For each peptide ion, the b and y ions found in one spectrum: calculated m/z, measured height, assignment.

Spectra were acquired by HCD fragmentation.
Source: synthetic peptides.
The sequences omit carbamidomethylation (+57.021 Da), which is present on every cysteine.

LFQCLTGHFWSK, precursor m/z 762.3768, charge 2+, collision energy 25
147.113 21 y1
234.145 36 y2
261.160 24 b2
389.218 14 b3
420.224 34 y3
488.256 6 y8++
549.249 24 b4
567.293 25 y4
632.301 93 y10++
662.333 9 b5
704.352 21 y5
705.835 71 y11++
761.373 59 y6
763.381 21 b6
862.421 72 y7
957.461 25 b8
975.505 42 y8
1104.530 27 b9
1135.535 100 y9
1263.594 37 y10
1290.609 25 b10

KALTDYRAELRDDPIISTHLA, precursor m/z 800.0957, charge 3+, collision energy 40
200.139 6 b2
203.139 5 y2
313.223 5 b3
340.198 8 y3
524.775 2 b9++
529.298 8 b5
659.367 3 b11++
716.881 16 b12++
774.394 100 b13++
822.921 4 b14++
848.462 3 b7
879.463 9 b15++
936.005 4 b16++
979.521 6 b17++
1030.045 5 b18++
1048.542 9 b9

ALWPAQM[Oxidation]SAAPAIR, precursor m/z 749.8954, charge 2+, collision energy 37
175.119 53 y1
456.293 100 y4
527.330 41 y5
564.795 41 y11++
598.367 36 y6
685.399 89 y7
832.435 49 y8
1031.530 27 y10
1128.583 35 y11

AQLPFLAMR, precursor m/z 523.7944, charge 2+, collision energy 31
175.119 6 y1
200.103 66 b2
306.159 1 y2
313.187 11 b3
367.705 18 y6++
377.197 3 y3
424.247 5 y7++
490.281 5 y4
637.349 7 y5
734.402 100 y6
847.486 35 y7

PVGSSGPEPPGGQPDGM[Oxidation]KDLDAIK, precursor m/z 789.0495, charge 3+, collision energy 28
147.113 15 y1
197.128 28 b2
254.150 15 b3
260.197 7 y2
331.234 14 y3
341.182 15 b4
428.214 7 b5
446.261 3 y4
485.235 8 b6
503.766 10 y9++
559.345 8 y5
561.279 3 y10++
609.805 37 y11++
674.372 3 y6
711.331 49 b8
730.856 4 y14++
779.383 13 y15++
802.467 3 y7
808.384 10 b9
827.909 100 y16++
940.957 15 y18++
969.467 18 y19++
1006.524 5 y9
1012.983 17 y20++
1017.957 5 b21++
1019.479 9 b12
1085.010 42 y22++
1134.544 6 y23++
1147.538 12 b13
1218.604 22 y11
1654.811 3 y16